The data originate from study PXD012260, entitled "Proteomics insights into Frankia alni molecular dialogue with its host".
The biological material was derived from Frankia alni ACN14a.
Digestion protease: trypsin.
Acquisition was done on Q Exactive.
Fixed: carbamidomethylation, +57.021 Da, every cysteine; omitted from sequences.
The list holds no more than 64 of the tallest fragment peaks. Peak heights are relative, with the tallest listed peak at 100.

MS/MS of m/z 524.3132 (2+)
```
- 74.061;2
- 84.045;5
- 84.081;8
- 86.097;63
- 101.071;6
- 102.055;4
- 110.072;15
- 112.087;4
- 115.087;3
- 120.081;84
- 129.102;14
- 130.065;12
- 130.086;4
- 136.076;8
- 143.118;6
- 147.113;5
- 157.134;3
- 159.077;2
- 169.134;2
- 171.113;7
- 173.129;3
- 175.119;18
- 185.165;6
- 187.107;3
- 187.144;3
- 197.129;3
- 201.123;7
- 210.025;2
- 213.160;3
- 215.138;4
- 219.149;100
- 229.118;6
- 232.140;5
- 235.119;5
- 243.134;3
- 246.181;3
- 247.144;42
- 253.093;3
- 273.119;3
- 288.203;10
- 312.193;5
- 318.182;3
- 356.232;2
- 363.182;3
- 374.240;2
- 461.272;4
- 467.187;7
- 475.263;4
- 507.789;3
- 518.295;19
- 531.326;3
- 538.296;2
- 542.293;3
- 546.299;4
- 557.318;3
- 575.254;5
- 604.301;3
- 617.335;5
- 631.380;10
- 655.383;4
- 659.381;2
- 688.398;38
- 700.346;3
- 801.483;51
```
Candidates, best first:
1. FVLGLGSQVK	very high, 99%
Elemental formula: C49H82N12O13
Monoisotopic mass: 1046.6124 Da
Error: -0.6 ppm
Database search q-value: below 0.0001
Annotated peaks: 147.113 y1, 246.181 y2, 374.240 y3, 461.272 y4, 518.295 y5, 631.380 y6, 688.398 y7, 801.483 y8, 247.144 b2, 129.102 y1-H2O, 130.086 y1-NH3, 356.232 y3-H2O, 219.149 a2, 143.118 LG-CO internal, 171.113 LG internal, 185.165 VL-CO internal, 213.160 VL internal, 273.119 GSQ internal, 84.045 immonium Q-NH3, 84.081 immonium K-NH3, 86.097 immonium L/I, 101.071 immonium Q, 120.081 immonium F